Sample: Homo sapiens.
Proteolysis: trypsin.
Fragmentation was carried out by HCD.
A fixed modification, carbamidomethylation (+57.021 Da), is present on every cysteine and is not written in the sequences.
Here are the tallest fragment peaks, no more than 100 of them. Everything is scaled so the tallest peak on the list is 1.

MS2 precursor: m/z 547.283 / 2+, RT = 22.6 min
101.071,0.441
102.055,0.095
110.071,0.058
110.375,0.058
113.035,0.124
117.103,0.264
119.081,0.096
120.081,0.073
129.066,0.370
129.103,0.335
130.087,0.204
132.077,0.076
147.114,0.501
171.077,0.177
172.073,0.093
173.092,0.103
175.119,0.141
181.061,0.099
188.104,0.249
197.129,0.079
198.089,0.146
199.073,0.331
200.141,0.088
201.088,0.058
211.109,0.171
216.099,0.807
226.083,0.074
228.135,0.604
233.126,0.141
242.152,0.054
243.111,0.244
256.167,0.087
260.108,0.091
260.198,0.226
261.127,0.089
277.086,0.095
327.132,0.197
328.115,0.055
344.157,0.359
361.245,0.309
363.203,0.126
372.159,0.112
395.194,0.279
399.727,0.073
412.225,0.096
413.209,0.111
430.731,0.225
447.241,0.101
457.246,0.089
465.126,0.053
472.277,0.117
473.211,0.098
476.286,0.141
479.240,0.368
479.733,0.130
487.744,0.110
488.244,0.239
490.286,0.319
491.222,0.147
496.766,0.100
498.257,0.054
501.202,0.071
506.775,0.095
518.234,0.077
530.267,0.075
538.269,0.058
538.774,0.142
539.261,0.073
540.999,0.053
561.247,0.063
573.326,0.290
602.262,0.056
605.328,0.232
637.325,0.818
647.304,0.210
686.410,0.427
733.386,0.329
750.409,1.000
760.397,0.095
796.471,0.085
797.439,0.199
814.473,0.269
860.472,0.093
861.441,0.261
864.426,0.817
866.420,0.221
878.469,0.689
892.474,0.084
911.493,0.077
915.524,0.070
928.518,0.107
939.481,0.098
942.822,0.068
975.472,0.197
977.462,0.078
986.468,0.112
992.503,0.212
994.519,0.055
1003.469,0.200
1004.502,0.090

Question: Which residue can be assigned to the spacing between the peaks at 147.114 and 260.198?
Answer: Gap 113.084: leucine or isoleucine (L/I), residue mass 113.084.

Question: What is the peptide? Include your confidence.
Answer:
1. TNQLM(ox)ETLK, probability 0.99

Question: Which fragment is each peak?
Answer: {"101.071": "immonium Q", "102.055": "immonium E", "129.103": "y_1-18", "130.087": "y_1-17", "147.114": "y_1", "188.104": "a_2", "198.089": "b_2-18", "199.073": "b_2-17", "216.099": "b_2", "242.152": "internal QL", "243.111": "internal NQ", "260.198": "y_2", "261.127": "internal LM(ox)", "277.086": "internal M(ox)E", "327.132": "b_3-17", "344.157": "b_3", "361.245": "y_3", "430.731": "y_7-18(2+)", "457.246": "b_4", "472.277": "y_4-18", "488.244": "y_8-17(2+)", "490.286": "y_4", "491.222": "internal LM(ox)ET", "496.766": "y_8(2+)", "518.234": "internal QLM(ox)E", "538.774": "prec-17(2+)", "573.326": "y_5-64", "637.325": "y_5", "686.410": "y_6-64", "733.386": "y_6-17", "750.409": "y_6", "814.473": "y_7-64", "861.441": "y_7-17", "878.469": "y_7", "928.518": "y_8-64", "992.503": "y_8"}

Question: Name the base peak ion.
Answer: The ion at m/z 750.409 is y_6, corresponding to the last 6 residues (LMETLK), charge 1+.

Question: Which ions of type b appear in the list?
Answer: b2, b3 and b4.

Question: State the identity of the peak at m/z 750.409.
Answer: The ion y_6 accounts for m/z 750.409: the last 6 residues (LMETLK), charge 1+.

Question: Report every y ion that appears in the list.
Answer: y1, y2, y3, y4, y5, y6, y7 and y8.